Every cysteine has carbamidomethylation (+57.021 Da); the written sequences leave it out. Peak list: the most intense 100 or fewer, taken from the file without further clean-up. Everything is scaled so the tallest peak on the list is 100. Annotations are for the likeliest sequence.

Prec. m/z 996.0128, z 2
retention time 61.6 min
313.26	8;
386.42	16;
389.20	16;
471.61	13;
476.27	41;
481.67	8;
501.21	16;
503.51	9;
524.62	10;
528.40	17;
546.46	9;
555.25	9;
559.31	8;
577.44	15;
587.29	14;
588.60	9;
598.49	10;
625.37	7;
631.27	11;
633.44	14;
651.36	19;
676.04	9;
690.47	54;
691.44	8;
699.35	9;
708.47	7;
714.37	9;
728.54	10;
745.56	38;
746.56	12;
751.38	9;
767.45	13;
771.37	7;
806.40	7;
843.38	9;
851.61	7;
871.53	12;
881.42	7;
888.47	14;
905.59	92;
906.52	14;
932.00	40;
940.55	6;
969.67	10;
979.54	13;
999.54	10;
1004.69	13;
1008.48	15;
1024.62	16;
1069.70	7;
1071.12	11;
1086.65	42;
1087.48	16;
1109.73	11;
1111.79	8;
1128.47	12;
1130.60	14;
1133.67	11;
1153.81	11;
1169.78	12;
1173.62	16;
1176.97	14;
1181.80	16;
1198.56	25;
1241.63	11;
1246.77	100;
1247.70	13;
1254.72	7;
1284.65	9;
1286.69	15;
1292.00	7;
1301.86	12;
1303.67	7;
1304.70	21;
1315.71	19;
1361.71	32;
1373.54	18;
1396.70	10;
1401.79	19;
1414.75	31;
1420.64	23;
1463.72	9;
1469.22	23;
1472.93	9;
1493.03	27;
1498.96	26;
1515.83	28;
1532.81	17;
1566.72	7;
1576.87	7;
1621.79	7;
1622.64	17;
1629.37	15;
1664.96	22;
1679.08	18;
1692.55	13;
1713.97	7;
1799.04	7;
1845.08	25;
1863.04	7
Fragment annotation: y3 389.20, y4 476.27, y5 577.44, y6 690.47, y8 905.59, y9 1004.69, y11 1246.77, y12 1361.71, y13 1493.03, y14 1621.79, y15 1679.08, y17 1863.04, y17 2+ 932.00, b3 313.26, b7 745.56, b10 1086.65, b11 1173.62, b12 1301.86, b13 1414.75, b14 1515.83, b17 1845.08, y5-H2O 559.31, y8-NH3 888.47, b7-NH3 728.54, b9-H2O 969.67, b10-NH3 1069.70, b12-NH3 1284.65, b13-H2O 1396.70, b16-H2O 1713.97, y6 M+1 691.44, b7 M+1 746.56, y8 M+1 906.52, b10 M+1 1087.48, y11 M+1 1247.70
Putative peptide: KAIGEMDNQVSQLTSELK 0.99
Chemical formula: C83H143N23O31S; Theoretical neutral mass: 1990.0041 Da; Precursor error: +3.5 ppm; Source protein: Collectin-11 (COLEC11, Q9BWP8); Location: 120-137; Measured neutral mass: 1990.011 Da; Order not fixed by the main ion series: A2-I3, N8-Q9, E16-L17

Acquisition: Sample origin: Homo sapiens. Experimental condition: material: blood plasma, immunodepleted of 14 abundant proteins. The protease here was trypsin. Fragmentation: CID; instrument: LTQ Orbitrap Elite. Fragments were measured at unit resolution, so match them within 0.5 m/z.